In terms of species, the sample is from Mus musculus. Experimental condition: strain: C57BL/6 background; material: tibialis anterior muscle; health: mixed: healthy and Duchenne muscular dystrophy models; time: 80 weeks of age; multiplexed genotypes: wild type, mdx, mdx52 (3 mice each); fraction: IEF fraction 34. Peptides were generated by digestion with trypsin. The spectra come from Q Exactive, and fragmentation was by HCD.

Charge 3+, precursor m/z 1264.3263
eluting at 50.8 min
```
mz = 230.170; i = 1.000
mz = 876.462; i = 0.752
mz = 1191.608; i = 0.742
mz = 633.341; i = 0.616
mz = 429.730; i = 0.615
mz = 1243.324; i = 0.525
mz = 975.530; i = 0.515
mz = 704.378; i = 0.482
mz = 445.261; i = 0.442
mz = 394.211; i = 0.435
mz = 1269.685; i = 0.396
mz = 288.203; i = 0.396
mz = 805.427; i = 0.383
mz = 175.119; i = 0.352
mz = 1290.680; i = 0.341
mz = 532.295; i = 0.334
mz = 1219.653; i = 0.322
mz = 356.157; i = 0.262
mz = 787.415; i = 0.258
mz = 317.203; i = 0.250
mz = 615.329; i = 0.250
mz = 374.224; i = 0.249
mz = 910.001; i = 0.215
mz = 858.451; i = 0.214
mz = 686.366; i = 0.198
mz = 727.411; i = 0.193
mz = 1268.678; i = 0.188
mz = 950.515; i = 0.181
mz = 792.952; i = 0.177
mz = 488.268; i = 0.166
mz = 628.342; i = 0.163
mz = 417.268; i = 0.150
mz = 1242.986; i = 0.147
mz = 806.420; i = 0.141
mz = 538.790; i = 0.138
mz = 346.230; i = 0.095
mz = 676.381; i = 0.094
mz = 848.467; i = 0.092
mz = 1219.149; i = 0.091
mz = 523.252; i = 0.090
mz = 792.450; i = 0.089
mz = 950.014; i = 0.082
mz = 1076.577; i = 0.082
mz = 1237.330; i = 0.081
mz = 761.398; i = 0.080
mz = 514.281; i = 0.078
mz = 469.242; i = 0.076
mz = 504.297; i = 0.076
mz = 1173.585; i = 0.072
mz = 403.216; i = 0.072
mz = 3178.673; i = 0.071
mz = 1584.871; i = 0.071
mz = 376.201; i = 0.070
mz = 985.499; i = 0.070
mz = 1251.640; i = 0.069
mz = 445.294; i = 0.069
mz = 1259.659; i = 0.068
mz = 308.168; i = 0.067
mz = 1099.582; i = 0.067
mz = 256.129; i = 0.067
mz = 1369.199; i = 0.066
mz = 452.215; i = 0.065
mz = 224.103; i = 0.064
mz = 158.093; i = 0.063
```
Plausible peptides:
1. [TMT6plex]-SGASTATAVTDVPSGNLAGAGEAGK[TMT6plex]LEEVM[Oxidation]QELR 0.90
Calculated monoisotopic mass: 3789.9460 Da
Mass error: +2.9 ppm
Order not fixed by the main ion series: P13-E32
Fragment assignments:
```
mz = 230.170; i = 1.000; id = whole tag
mz = 876.462; i = 0.752; id = b8
mz = 1191.608; i = 0.742; id = b11
mz = 633.341; i = 0.616; id = b5
mz = 429.730; i = 0.615; id = ?
mz = 1243.324; i = 0.525; id = parent-CH4SO 3+ iso1
mz = 975.530; i = 0.515; id = b9
mz = 704.378; i = 0.482; id = b6
mz = 445.261; i = 0.442; id = b3
mz = 394.211; i = 0.435; id = ?
mz = 1269.685; i = 0.396; id = ?
mz = 288.203; i = 0.396; id = y2
mz = 805.427; i = 0.383; id = b7
mz = 175.119; i = 0.352; id = y1
mz = 1290.680; i = 0.341; id = b12
mz = 532.295; i = 0.334; id = b4
mz = 1219.653; i = 0.322; id = ?
mz = 356.157; i = 0.262; id = int. PSGN
mz = 787.415; i = 0.258; id = b7-H2O
mz = 317.203; i = 0.250; id = b1
mz = 615.329; i = 0.250; id = b5-H2O
mz = 374.224; i = 0.249; id = b2
mz = 910.001; i = 0.215; id = ?
mz = 858.451; i = 0.214; id = b8-H2O
mz = 686.366; i = 0.198; id = b6-H2O
mz = 727.411; i = 0.193; id = y6-CH4SO
mz = 1268.678; i = 0.188; id = ?
mz = 950.515; i = 0.181; id = ?
mz = 792.952; i = 0.177; id = ?
mz = 488.268; i = 0.166; id = ?
mz = 628.342; i = 0.163; id = y5-CH4SO
mz = 417.268; i = 0.150; id = a3
mz = 1242.986; i = 0.147; id = parent-CH4SO 3+
mz = 806.420; i = 0.141; id = ?
mz = 538.790; i = 0.138; id = ?
mz = 346.230; i = 0.095; id = a2
mz = 676.381; i = 0.094; id = a6
mz = 848.467; i = 0.092; id = a8
mz = 1219.149; i = 0.091; id = ?
mz = 523.252; i = 0.090; id = ?
mz = 792.450; i = 0.089; id = ?
mz = 950.014; i = 0.082; id = ?
mz = 1076.577; i = 0.082; id = b10
mz = 1237.330; i = 0.081; id = ?
mz = 761.398; i = 0.080; id = ?
mz = 514.281; i = 0.078; id = b4-H2O
mz = 469.242; i = 0.076; id = int. PSGNL
mz = 504.297; i = 0.076; id = a4
mz = 1173.585; i = 0.072; id = b11-H2O
mz = 403.216; i = 0.072; id = ?
mz = 3178.673; i = 0.071; id = ?
mz = 1584.871; i = 0.071; id = ?
mz = 376.201; i = 0.070; id = ?
mz = 985.499; i = 0.070; id = y8-CH4SO
mz = 1251.640; i = 0.069; id = ?
mz = 445.294; i = 0.069; id = ?
mz = 1259.659; i = 0.068; id = ?
mz = 308.168; i = 0.067; id = ?
mz = 1099.582; i = 0.067; id = ?
mz = 256.129; i = 0.067; id = ?
mz = 1369.199; i = 0.066; id = ?
mz = 452.215; i = 0.065; id = y7-NH3 2+
mz = 224.103; i = 0.064; id = ?
mz = 158.093; i = 0.063; id = y1-NH3
```